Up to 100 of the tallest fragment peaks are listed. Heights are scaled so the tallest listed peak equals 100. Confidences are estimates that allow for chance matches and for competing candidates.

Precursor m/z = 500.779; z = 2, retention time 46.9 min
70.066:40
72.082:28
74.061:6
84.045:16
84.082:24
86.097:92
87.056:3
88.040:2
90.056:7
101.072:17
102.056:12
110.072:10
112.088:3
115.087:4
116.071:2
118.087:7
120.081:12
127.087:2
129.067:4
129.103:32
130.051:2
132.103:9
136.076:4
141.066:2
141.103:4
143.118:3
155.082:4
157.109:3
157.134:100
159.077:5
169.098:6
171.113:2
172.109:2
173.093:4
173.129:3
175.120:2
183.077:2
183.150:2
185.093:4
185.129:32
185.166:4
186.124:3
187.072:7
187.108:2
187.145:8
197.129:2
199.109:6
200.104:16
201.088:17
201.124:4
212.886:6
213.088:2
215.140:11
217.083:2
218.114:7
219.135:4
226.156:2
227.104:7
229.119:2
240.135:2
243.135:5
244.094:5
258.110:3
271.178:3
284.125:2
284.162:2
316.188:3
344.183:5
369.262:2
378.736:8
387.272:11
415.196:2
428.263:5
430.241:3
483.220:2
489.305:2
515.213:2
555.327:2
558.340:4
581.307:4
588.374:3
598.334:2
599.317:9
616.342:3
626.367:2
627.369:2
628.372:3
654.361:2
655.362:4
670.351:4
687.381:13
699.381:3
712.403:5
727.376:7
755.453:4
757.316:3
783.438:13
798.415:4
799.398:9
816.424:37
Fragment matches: 90.06 -> y(1) +A, 218.11 -> y(2) +Q, 558.34 -> y(5) +RLA, 687.38 -> y(6) +E, 816.42 -> y(7) +E, 185.13 -> b(2) +AL, 599.32 -> b(5) +EER, 712.40 -> b(6) +L, 783.44 -> b(7) +A, 200.10 -> y(2)-H2O, 201.09 -> y(2)-NH3, 670.35 -> y(6)-NH3, 798.42 -> y(7)-H2O, 799.40 -> y(7)-NH3, 581.31 -> b(5)-H2O, 157.13 -> a(2), 215.14 -> internal-LE-CO, 243.14 -> internal-LE, 415.20 -> internal-EER, 84.05 -> immonium E-H2O, 86.10 -> immonium L/I, 101.07 -> immonium Q, 102.06 -> immonium E, 112.09 -> immonium R-NH3
Plausible peptides:
* ALEERLAQA (near certain)
Elemental formula: C42H73N13O15
Calculated monoisotopic mass: 999.5349 Da
Share of listed intensity explained: 52%
Bonds covered: 7 of 8
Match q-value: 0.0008
Precursor neutral mass: 999.543 Da
Order taken from the database: A1-L2

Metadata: Taxonomy: Homo sapiens. Conditions of this sample: strain: HAP1; material: cultured cells; extract: HLA class I immunopeptides (W6/32 immunoprecipitation). The peptides were measured without protease digestion. Instrument: Q Exactive HF (fragmentation by HCD).